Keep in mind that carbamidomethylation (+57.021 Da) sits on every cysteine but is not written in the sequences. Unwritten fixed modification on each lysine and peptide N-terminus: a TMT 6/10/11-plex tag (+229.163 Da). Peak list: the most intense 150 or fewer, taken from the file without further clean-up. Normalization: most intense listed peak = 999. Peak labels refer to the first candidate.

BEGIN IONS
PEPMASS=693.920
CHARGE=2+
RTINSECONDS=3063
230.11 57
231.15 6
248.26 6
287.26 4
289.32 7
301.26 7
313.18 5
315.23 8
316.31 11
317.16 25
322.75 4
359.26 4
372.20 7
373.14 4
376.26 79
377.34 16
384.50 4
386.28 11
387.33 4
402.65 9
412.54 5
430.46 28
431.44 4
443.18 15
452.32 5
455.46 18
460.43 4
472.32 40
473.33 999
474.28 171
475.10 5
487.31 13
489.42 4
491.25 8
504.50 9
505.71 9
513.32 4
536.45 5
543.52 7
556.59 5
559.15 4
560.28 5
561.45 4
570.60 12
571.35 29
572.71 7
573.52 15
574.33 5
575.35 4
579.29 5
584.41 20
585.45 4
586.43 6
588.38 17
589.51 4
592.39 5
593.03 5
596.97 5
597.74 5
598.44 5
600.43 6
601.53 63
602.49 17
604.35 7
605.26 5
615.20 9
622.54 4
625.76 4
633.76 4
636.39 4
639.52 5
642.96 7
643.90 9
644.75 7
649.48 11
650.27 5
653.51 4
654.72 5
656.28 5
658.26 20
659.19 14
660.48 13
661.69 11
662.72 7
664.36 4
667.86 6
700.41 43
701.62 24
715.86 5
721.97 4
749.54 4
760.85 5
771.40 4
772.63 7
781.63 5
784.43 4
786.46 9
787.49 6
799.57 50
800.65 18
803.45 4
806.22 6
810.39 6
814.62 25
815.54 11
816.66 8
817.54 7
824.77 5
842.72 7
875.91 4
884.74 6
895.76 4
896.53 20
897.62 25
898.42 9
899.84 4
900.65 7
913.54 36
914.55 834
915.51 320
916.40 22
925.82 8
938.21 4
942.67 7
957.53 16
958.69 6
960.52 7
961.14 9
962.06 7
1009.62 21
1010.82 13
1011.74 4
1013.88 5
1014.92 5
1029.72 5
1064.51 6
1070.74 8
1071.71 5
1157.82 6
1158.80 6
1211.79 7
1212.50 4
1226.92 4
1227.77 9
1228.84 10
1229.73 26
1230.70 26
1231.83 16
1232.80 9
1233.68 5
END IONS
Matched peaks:
b1 317.16
y1 376.26
y1 isotope 377.34
b2 430.46
b2 isotope 431.44
y2 473.33
y2 isotope 474.28
y3-NH3 571.35
b4 601.53
b4 isotope 602.49
b5 700.41
b6 799.57
b6 isotope 800.65
b7-H2O 896.53
b7-NH3 897.62
b7-NH3 isotope 898.42
b7 914.55
b7 isotope 915.51
Sequence: SLGNVVDPK
How sure: 99%
Could also be: none found
PTMs: only the fixed ones; Theoretical neutral mass: 1385.8284 Da; Explained intensity: 71%; Backbone bonds with an ion: 7 of 8; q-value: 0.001; From protein: isoleucine--tRNA ligase (PECAL_4P10830, A0A8J2SU92); Residues: 658-666; Organism: Pelagomonas calceolata; Order not fixed by the main ion series: G3-N4

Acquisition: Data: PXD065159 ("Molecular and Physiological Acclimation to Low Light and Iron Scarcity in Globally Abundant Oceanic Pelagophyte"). The sample derives from Pelagomonas calceolata. Cell pellets lysed, proteins reduced, alkylated, trypsin digested, C18 desalted, TMT10plex labelled with pooled reference channels, five sets fractionated by high-pH C18 and analysed on an LTQ Orbitrap Velos. Recorded for this sample: strain: CCMP1756; material: cells; medium: Aquil synthetic seawater; mixed conditions: iron replete, deplete and resupply at high and low light, day and night, plus pooled reference; fraction: 10. The proteins underwent trypsin digestion. The measurements used LTQ Orbitrap Velos as the mass spectrometer and CID for fragmentation. Fragment m/z values are accurate only to about 0.5.